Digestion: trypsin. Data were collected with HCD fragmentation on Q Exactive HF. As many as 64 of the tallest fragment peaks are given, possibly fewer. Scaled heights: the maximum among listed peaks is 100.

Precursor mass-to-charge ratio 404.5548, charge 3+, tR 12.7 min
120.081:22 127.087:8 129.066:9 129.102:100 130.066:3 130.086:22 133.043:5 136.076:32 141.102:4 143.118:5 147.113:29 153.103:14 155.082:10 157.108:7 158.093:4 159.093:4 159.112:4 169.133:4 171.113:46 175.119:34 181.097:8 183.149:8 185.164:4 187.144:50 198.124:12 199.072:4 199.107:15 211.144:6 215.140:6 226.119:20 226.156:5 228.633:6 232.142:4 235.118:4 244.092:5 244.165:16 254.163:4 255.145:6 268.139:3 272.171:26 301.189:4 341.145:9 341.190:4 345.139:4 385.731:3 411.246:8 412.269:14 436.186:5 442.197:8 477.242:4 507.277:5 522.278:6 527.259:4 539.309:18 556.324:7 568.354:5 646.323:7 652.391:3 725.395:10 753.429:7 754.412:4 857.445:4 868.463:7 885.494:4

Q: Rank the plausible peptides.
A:
1) TPQDTIQRPR | 99%

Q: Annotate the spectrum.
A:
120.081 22 ?
127.087 8 ?
129.066 9 ?
129.102 100 ?
130.066 3 ?
130.086 22 ?
133.043 5 ?
136.076 32 ?
141.102 4 ?
143.118 5 ?
147.113 29 ?
153.103 14 ?
155.082 10 ?
157.108 7 y1-H2O
158.093 4 y1-NH3
159.093 4 ?
159.112 4 ?
169.133 4 ?
171.113 46 a2
175.119 34 y1
181.097 8 b2-H2O
183.149 8 ?
185.164 4 ?
187.144 50 ?
198.124 12 ?
199.072 4 ?
199.107 15 b2
211.144 6 ?
215.140 6 ?
226.119 20 ?
226.156 5 ?
228.633 6 ?
232.142 4 ?
235.118 4 ?
244.092 5 ?
244.165 16 ?
254.163 4 y2-H2O
255.145 6 y2-NH3
268.139 3 ?
272.171 26 y2
301.189 4 ?
341.145 9 int. PQD
341.190 4 ?
345.139 4 int. QDT
385.731 3 y6(2+)
411.246 8 y3-NH3
412.269 14 ?
436.186 5 ?
442.197 8 b4
477.242 4 ?
507.277 5 y8(2+)
522.278 6 ?
527.259 4 ?
539.309 18 y4-NH3
556.324 7 y4
568.354 5 ?
646.323 7 ?
652.391 3 y5-NH3
725.395 10 ?
753.429 7 y6-NH3
754.412 4 ?
857.445 4 ?
868.463 7 y7-NH3
885.494 4 y7